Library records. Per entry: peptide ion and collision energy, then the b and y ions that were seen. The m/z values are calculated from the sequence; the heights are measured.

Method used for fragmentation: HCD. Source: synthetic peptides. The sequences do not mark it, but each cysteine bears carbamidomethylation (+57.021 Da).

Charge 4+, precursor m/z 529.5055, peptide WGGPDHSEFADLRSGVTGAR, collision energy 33
175.1190:0.10 (y1)
402.2278:0.03 (y8++)
404.2252:0.02 (y4)
458.7698:1.00 (y9++)
516.2833:0.05 (y10++)
534.9376:0.07 (y15+++)
551.8018:0.09 (y11++)
605.6309:0.07 (y17+++)
624.6380:0.06 (y18+++)
625.3360:0.18 (y12++)
643.6451:0.35 (y19+++)
647.3471:0.08 (y7)
689.8573:0.14 (y13++)
733.3734:0.30 (y14++)
801.9028:0.04 (y15++)
859.4163:0.04 (y16++)
1013.4112:0.08 (b9)

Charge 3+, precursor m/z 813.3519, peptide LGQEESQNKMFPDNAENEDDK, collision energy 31
147.1128:0.12 (y1)
171.1128:0.09 (b2)
262.1397:0.24 (y2)
299.1714:0.24 (b3)
377.1667:0.10 (y3)
428.2140:0.12 (b4)
557.2566:0.06 (b5)
573.7309:0.47 (y10++)
620.2522:0.19 (y5)
647.2651:0.10 (y11++)
749.2948:0.13 (y6)
772.3472:0.06 (b7)
776.8328:0.07 (y13++)
820.3319:0.15 (y7)
934.3748:0.24 (y8)
941.3996:0.17 (y16++)
1005.9209:0.12 (y17++)
1049.4017:0.21 (y9)
1070.4423:0.13 (y18++)
1145.5255:0.21 (b10)
1146.4546:1.00 (y10)
1146.4714:1.00 (b20++)
1162.9822:0.12 (y20++)
1292.5940:0.14 (b11)
1293.5229:0.28 (y11)
1424.5635:0.10 (y12)

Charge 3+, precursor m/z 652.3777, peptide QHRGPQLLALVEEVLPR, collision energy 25
175.1190:0.05 (y1)
272.1717:0.39 (y2)
352.6830:0.04 (b6++)
385.2558:0.24 (y3)
409.2250:0.18 (b7++)
421.2425:0.07 (y7++)
465.7670:0.46 (b8++)
477.7846:0.04 (y8++)
484.3242:0.18 (y4)
501.2856:0.89 (b9++)
513.3031:0.02 (y9++)
557.8276:1.00 (b10++)
607.3618:0.51 (b11++)
613.3668:0.33 (y5)
671.8831:0.20 (b12++)
704.3587:0.02 (b6)
736.4044:0.22 (b13++)
742.4094:0.89 (y6)
785.9387:0.25 (b14++)
817.4427:0.02 (b7)
841.4778:0.74 (y7)
842.4807:0.45 (b15++)
845.5042:0.04 (y15++)
930.5268:0.06 (b8)
954.5618:0.41 (y8)
1001.5639:0.08 (b9)
1025.5990:0.34 (y9)
1114.6479:0.07 (b10)
1138.6830:0.07 (y10)

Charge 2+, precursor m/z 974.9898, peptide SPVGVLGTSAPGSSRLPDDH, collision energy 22
156.0768:0.18 (y1)
271.1037:0.18 (y2)
440.2504:0.18 (b5)
483.1834:0.36 (y4)
553.3344:0.34 (b6)
711.4036:0.11 (b8)
833.4132:0.14 (y17++)
869.4727:0.56 (b10)
882.9474:0.15 (y18++)
897.4550:0.64 (b19++)
931.4738:0.12 (y19++)
1080.5068:1.00 (y10)
1151.5439:0.16 (y11)
1238.5760:0.18 (y12)
1339.6237:0.12 (y13)
1396.6451:0.17 (y14)

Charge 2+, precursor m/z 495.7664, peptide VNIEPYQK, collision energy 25
147.1128:0.06 (y1)
214.1186:0.79 (b2)
275.1714:0.05 (y2)
327.2027:0.15 (b3)
438.2347:0.05 (y3)
446.2322:0.07 (y7++)
456.2453:0.06 (b4)
535.2875:1.00 (y4)
664.3301:0.49 (y5)
716.3614:0.01 (b6)
777.4141:0.89 (y6)
844.4199:0.02 (b7)
891.4570:0.40 (y7)

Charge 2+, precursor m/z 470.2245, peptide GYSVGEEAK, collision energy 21
147.1128:0.03 (y1)
218.1499:0.08 (y2)
221.0921:0.69 (b2)
267.1319:0.01 (y5++)
308.1241:0.28 (b3)
316.6661:0.01 (y6++)
347.1925:0.03 (y3)
360.1821:0.15 (y7++)
407.1925:0.03 (b4)
441.7138:0.05 (y8++)
464.2140:0.01 (b5)
476.2351:0.04 (y4)
533.2566:0.71 (y5)
593.2566:0.01 (b6)
632.3250:0.25 (y6)
719.3570:1.00 (y7)
722.2991:0.01 (b7)
793.3363:0.01 (b8)

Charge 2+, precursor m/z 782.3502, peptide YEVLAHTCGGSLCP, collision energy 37
116.0706:1.00 (y1)
276.1013:0.45 (y2)
293.1132:0.76 (b2)
392.1816:0.26 (b3)
505.2657:0.06 (b4)
576.3028:0.06 (b5)
713.3617:0.27 (b6)
814.4094:0.23 (b7)
974.4400:0.07 (b8)
1031.4615:0.04 (b9)
1088.4829:0.18 (b10)
1175.5150:0.29 (b11)
1271.5872:0.05 (y12)
1288.5990:0.05 (b12)
1448.6296:0.02 (b13)

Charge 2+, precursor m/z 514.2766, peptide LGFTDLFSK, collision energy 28
147.1128:0.03 (y1)
171.1128:0.27 (b2)
234.1448:0.08 (y2)
318.1812:0.06 (b3)
381.2133:0.09 (y3)
419.2289:0.02 (b4)
429.2238:0.22 (y7++)
457.7346:0.01 (y8++)
494.2973:0.09 (y4)
534.2559:0.02 (b5)
609.3243:0.21 (y5)
647.3399:0.01 (b6)
710.3719:0.53 (y6)
794.4083:0.01 (b7)
857.4404:0.48 (y7)
914.4618:1.00 (y8)

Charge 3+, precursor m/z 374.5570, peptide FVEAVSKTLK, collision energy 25
147.1128:0.32 (y1)
247.1441:0.28 (b2)
260.1969:0.09 (y2)
288.6894:0.07 (y5++)
338.2236:0.15 (y6++)
361.2445:0.16 (y3)
373.7422:0.34 (y7++)
438.2635:1.00 (y8++)
447.2238:0.16 (b4)
487.7977:0.83 (y9++)
489.3395:0.10 (y4)
576.3715:0.63 (y5)
675.4399:0.31 (y6)
746.4771:0.52 (y7)
875.5197:0.09 (y8)